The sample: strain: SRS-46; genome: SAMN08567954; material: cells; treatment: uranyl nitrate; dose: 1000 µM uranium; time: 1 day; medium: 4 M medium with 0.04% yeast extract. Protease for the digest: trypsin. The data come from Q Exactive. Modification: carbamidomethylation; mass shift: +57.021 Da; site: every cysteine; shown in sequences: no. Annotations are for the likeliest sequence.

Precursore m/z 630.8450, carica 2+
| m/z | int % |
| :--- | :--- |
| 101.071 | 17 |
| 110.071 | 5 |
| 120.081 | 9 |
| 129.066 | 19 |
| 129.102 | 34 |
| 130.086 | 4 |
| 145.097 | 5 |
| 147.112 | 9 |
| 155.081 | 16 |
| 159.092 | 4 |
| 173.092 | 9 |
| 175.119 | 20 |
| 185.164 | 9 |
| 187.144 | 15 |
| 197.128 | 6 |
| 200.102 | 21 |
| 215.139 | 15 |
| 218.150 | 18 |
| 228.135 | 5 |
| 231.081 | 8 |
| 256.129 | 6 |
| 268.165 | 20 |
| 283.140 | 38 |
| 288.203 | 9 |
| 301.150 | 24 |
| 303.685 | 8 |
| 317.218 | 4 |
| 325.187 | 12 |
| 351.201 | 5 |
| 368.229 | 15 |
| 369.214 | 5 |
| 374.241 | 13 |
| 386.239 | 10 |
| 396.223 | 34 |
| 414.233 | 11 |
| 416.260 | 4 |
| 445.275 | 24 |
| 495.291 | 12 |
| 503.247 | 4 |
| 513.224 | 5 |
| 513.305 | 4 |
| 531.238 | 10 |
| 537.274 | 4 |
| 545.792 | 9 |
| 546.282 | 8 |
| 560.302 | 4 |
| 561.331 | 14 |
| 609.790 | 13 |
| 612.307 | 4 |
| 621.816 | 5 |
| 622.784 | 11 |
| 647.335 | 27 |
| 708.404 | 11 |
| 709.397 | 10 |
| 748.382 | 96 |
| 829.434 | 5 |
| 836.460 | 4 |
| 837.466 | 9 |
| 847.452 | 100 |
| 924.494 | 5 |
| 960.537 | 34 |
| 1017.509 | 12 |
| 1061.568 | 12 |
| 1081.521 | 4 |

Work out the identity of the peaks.
y1 +K	147.112
y2 +A	218.150
y3 +V	317.218
y4 +G	374.241
y5 +A	445.275
y6 +D	560.302
y7 +S	647.335
y8 +T	748.382
y9 +V	847.452
y10 +L	960.537
y11 +T	1061.568
b2 +GA	129.066
b3 +A	200.102
b4 +T	301.150
b5 +L	414.233
b6 +V	513.305
y1-H2O	129.102
y1-NH3	130.086
y9-H2O	829.434
b4-H2O	283.140
b5-H2O	396.223
b6-H2O	495.291
a2	101.071
a5	386.239
internal AT-CO	145.097
internal AT-H2O	155.081
internal AT	173.092
internal TL-CO	187.144
internal TL-H2O	197.128
internal TL	215.139
internal AGV	228.135

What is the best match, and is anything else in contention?
GAATLVTSDAGVAK
Est. probability: 99%

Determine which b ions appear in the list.
b2, b3, b4, b5 and b6.

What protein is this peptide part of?
GCN5 family acetyltransferase (WT26_34260, A0A1B4Q3M4, Burkholderia cepacia), residues 284 to 297; it is shared, with other genes numbering 22.